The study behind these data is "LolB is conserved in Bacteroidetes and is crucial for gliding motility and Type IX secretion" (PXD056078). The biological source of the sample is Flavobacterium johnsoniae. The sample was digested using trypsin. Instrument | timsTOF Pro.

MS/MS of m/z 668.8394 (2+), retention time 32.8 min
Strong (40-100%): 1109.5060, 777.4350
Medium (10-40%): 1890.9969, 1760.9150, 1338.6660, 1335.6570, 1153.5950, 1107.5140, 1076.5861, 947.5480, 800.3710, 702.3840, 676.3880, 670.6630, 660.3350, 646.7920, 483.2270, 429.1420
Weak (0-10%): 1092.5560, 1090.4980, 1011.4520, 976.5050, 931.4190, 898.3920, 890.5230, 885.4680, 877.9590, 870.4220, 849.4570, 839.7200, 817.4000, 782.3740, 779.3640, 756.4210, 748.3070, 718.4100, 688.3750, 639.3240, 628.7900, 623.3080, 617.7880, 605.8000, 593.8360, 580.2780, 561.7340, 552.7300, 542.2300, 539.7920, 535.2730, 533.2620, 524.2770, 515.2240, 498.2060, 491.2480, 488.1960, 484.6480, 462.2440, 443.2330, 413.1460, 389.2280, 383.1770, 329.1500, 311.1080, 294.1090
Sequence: EMEGITSSEIIK [0.99]
Modified residues: none; Chemical formula: C56H97N13O22S; Precursor error: +3.8 ppm; Backbone bonds with an ion: 6 of 11; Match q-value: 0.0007
Explained peaks:
389.2280,y7++
429.1420,b4-H2O
542.2300,b5-H2O
660.3350,p-NH3++
676.3880,y6
748.3070,b7
777.4350,y7
890.5230,y8
947.5480,y9
1076.5861,y10